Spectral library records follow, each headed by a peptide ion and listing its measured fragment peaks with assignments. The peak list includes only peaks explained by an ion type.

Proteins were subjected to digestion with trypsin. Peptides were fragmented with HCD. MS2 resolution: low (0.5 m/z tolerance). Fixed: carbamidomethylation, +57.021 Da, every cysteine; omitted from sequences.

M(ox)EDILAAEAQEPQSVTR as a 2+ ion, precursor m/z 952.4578
```
687.46|100 = y6
1287.09|94 = y12
1399.92|75 = y13
1215.82|72 = y11
392.23|42 = b3
477.34|39 = a4
816.55|39 = y7
689.56|35 = b6
1628.00|33 = y15
618.34|25 = b5
277.12|25 = b2
1401.10|23 = y13 M+1
943.72|21 = precursor-H2O++
276.11|21 = y2
1144.77|20 = y10
1382.91|20 = y13-NH3
643.98|20 = y12++
1015.78|19 = y9
505.26|19 = b4
```
Probability: 0.99